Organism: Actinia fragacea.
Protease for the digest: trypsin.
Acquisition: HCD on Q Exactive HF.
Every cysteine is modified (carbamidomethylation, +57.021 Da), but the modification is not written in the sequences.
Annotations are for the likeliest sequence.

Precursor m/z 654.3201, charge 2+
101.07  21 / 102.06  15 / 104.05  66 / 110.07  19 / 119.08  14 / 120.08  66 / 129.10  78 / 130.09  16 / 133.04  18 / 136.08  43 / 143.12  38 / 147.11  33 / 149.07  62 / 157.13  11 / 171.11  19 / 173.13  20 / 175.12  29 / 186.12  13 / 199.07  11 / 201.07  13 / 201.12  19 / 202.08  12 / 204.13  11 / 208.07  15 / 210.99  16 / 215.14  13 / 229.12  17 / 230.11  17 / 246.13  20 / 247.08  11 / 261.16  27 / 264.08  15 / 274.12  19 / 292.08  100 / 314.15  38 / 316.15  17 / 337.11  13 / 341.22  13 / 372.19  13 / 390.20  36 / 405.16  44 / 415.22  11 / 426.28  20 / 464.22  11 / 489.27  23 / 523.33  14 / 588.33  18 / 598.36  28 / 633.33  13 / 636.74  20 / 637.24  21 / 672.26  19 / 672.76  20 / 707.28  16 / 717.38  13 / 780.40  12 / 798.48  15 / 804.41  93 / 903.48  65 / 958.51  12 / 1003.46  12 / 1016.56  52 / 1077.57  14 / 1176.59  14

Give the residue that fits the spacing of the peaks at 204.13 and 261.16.
The gap comes to 57.03. The residue that fits is glycine (G), residue mass 57.02.

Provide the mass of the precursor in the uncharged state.
Neutral mass = 2 × (m/z − 1.00728) = 1306.626 Da.

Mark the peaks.
147.11: y1 +K
204.13: y2 +G
261.16: y3 +G
390.20: y4 +E
489.27: y5 +V
588.33: y6 +V
717.38: y7 +E
804.41: y8 +S
903.48: y9 +V
1016.56: y10 +L
1176.59: y11 +C
292.08: b2 +MC
405.16: b3 +L
129.10: y1-H2O
130.09: y1-NH3
186.12: y2-H2O
372.19: y4-H2O
264.08: a2
316.15: int. VSE
415.22: int. VSEV
102.06: imm E
104.05: imm M
133.04: imm C(cam)

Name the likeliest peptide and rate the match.
1. MCLVSEVVEGGK, probability 0.99

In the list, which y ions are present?
y1, y2, y3, y4, y5, y6, y7, y8, y9, y10 and y11.